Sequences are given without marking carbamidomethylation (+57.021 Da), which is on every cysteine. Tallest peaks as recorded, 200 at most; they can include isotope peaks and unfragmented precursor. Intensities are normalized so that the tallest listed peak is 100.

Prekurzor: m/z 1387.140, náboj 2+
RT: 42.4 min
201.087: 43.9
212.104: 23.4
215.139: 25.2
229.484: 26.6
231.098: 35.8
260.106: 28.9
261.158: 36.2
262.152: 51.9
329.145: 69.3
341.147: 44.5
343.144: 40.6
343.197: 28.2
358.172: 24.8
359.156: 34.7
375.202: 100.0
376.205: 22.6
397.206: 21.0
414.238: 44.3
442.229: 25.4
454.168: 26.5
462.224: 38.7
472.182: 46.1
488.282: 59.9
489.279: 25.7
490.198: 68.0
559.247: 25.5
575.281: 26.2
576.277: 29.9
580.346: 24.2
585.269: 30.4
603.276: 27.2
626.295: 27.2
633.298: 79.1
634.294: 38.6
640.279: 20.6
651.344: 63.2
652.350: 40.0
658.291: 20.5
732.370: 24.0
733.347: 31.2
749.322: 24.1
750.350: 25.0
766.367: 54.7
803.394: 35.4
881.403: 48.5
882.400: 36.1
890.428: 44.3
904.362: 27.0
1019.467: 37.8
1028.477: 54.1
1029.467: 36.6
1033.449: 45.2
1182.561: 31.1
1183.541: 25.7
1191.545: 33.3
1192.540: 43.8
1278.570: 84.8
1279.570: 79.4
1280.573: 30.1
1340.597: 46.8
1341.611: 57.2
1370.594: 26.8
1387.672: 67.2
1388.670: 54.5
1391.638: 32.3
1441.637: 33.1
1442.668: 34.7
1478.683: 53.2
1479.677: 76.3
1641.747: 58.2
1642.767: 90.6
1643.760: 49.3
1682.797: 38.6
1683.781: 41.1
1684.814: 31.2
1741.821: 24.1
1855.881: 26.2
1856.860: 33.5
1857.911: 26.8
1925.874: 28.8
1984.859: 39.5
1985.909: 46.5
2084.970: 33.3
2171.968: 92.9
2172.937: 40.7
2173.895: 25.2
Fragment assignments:
261.158	y2 +NK
375.202	y3 +N
488.282	y4 +I
651.344	y5 +Y
766.367	y6 +D
881.403	y7 +D
1028.477	y8 +F
1191.545	y9 +Y
1278.570	y10 +S
1391.638	y11 +L
1478.683	y12 +S
1641.747	y13 +Y
1984.859	y16 +EDV
260.106	b3 +MGA
490.198	b5 +TE
603.276	b6 +I
1033.449	b10
358.172	y3-NH3
343.144	b4-H2O
472.182	b5-H2O
585.269	b6-H2O
359.156	GATE internal
376.205	y3 M+1
652.350	y5 M+1
882.400	y7 M+1
1192.540	y9 M+1
1279.570	y10 M+1
1280.573	y10 M+2
1479.677	y12 M+1
Proposed peptide: MGATEISVEDVYSLSYFDDYINNK - 0.99
Theoretical neutral mass: 2772.2476 Da
Matched intensity: 40%
Order not fixed by the main ion series: M1-A3, T4-E5, S7-V8, E9-D10, N23-K24

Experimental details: Conditions of this sample: organism: Plasmodium falciparum; strain: NF54; extract: streptavidin pull-down of biotinylated proteins; method: nanoLC-MS/MS Orbitrap Exploris 480 DDA positive mode. The proteins were cleaved with trypsin. Which fragmentation method? HCD.